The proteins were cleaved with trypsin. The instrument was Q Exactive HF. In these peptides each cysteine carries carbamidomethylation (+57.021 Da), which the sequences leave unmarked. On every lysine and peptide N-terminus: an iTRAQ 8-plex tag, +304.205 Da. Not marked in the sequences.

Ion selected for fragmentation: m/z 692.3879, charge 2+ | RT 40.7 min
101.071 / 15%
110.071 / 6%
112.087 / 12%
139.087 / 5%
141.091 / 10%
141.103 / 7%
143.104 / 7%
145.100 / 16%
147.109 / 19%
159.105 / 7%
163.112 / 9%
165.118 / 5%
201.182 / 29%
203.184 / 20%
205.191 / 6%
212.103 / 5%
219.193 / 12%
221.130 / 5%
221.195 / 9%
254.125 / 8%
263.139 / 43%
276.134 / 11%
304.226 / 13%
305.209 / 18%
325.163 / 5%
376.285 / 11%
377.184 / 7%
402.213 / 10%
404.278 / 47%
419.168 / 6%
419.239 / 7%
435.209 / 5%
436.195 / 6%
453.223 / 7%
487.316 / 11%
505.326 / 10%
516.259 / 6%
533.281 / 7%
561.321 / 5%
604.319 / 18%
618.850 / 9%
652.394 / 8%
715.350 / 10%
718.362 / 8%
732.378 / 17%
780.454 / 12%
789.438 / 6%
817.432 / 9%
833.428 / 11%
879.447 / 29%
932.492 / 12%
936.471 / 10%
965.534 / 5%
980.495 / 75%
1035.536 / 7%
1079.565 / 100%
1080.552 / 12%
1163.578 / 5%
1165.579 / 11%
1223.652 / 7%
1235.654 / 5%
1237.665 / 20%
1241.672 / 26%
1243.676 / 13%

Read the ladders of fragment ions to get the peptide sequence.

With m/z 692.3879 and charge 2+, the precursor has a neutral mass of 1382.761 Da.

In the y series, reading runs from the C-terminus and begins at water plus a proton (19.018):
y2 263.139: +244.121 = possibly F + P, or L/I + M (order not shown)
y3 419.239: +156.100 = R
y4 533.281: +114.042 = N
y5 604.319: +71.038 = A
y6 732.378: +128.059 = Q
y7 879.447: +147.069 = F
y8 980.495: +101.048 = T
Beyond the last y ion, up to the whole peptide (MH+): 403.27 = V with the terminal +304.21

For the b series, read from the N-terminus and start from a proton (1.007):
b1 404.278: +403.271 = V with the terminal +304.21
b2 505.326: +101.048 = T
b3 652.394: +147.068 = F
b4 780.454: +128.060 = Q
b6 965.534: +185.080 = possibly A + N, or G + Q (order not shown)
How far from the last b ion to MH+ minus water? 400.22 = a gap, left open

Putting the steps together: VTFQANR<gap 244.121>. This is not a full sequence.

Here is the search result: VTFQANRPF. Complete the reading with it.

Gap 244.121 -> PF (244.121)
The whole peptide comes to 1382.761 Da, against 1382.761 measured.

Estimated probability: 99%
Annotation: 101.071 = immonium Q, 112.087 = immonium R-17, 263.139 = y2, 376.285 = a1, 377.184 = TFQ internal, 402.213 = y3-17, 404.278 = b1, 419.239 = y3, 487.316 = b2-18, 505.326 = b2, 516.259 = y4-17, 533.281 = y4, 561.321 = b7^2, 604.319 = y5, 652.394 = b3, 715.350 = y6-17, 732.378 = y6, 780.454 = b4, 879.447 = y7, 965.534 = b6, 980.495 = y8